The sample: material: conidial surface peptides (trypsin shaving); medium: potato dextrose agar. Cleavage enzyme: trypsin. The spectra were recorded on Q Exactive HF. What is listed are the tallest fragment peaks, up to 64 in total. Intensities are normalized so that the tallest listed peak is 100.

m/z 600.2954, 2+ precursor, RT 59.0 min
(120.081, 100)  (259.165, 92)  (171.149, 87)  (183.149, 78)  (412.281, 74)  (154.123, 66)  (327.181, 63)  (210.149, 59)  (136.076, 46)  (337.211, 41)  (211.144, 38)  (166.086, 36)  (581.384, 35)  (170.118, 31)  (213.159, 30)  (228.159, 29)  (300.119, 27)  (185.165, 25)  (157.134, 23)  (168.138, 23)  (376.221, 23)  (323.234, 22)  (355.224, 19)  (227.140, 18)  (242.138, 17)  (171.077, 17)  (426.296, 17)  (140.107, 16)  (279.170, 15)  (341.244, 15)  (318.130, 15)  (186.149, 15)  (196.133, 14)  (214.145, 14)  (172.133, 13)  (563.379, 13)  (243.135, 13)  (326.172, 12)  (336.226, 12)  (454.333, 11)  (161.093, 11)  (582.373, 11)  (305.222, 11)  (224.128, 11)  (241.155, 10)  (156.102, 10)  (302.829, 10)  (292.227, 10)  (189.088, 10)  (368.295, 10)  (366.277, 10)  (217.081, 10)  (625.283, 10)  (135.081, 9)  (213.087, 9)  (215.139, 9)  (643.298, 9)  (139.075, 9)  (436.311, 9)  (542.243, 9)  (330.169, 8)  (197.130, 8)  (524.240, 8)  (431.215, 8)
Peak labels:
  166.086 y1
  279.170 y2
  376.221 y3
  189.088 b2
  318.130 b3
  431.215 b4
  171.077 b2-H2O
  300.119 b3-H2O
  542.243 b5-H2O
  643.298 b6-H2O
  161.093 a2
  330.169 internal-SEI
  120.081 Imm-F
  136.076 Imm-Y
Matches:
1) TSEIETYPLF, strong
Elemental formula: C56H82N10O19
Monoisotopic mass: 1198.5758 Da
Explained intensity: 22%
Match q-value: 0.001
Specificity: one end was not made by the enzyme
Order taken from the database: T1-S2, E5-Y7